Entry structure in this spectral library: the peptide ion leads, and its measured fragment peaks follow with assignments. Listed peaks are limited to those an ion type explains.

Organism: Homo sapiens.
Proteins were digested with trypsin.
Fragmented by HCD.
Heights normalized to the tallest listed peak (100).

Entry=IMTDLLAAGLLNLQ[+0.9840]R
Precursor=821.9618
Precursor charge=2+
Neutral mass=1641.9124
m/z=175.119, I=14 = y1
m/z=217.136, I=9 = a2
m/z=245.131, I=5 = b2
m/z=304.163, I=4 = y2
m/z=330.165, I=15 = int. TDL
m/z=348.120, I=5 = int. MTD
m/z=417.249, I=5 = y3
m/z=443.250, I=8 = int. TDLL
m/z=461.206, I=21 = b4
m/z=531.287, I=35 = y4
m/z=546.299, I=8 = a5
m/z=574.290, I=22 = b5
m/z=644.374, I=27 = y5
m/z=757.458, I=18 = y6
m/z=758.425, I=5 = b7
m/z=814.480, I=100 = y7
m/z=885.515, I=49 = y8
m/z=956.555, I=59 = y9
m/z=1069.642, I=35 = y10
//
Reliability: confident